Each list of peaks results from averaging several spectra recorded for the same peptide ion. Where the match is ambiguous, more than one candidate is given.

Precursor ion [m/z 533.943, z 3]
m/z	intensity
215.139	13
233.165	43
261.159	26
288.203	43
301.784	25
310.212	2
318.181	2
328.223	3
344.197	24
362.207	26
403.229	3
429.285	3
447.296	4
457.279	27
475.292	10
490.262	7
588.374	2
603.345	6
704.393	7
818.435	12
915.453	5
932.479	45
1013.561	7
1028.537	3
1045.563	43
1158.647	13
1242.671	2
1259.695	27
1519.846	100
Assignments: 215.139 int TL | 233.165 a2 | 261.159 b2 | 288.203 y2 | 344.197 b3-H3PO4 | 403.229 y3 | 457.279 b4-H3PO4 | 490.262 y4 | 603.345 y5 | 704.393 y6 | 818.435 y7 | 915.453 y8-NH3 | 932.479 y8 | 1028.537 y9-NH3 | 1045.563 y9 | 1158.647 y10
Potential peptides: {"FIT[Phospho]IINNTLSDIR": "99%"}
Modifications: phosphorylation on T3
Elemental formula: C68H115N18O24P
From protein: Dihydrolipoyllysine-residue acetyltransferase component of pyruvate dehydrogenase complex (aceF, P06959)
Order taken from the database: F1-I2, I12-R13

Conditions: Sample from Escherichia coli. Fragmentation method: HCD.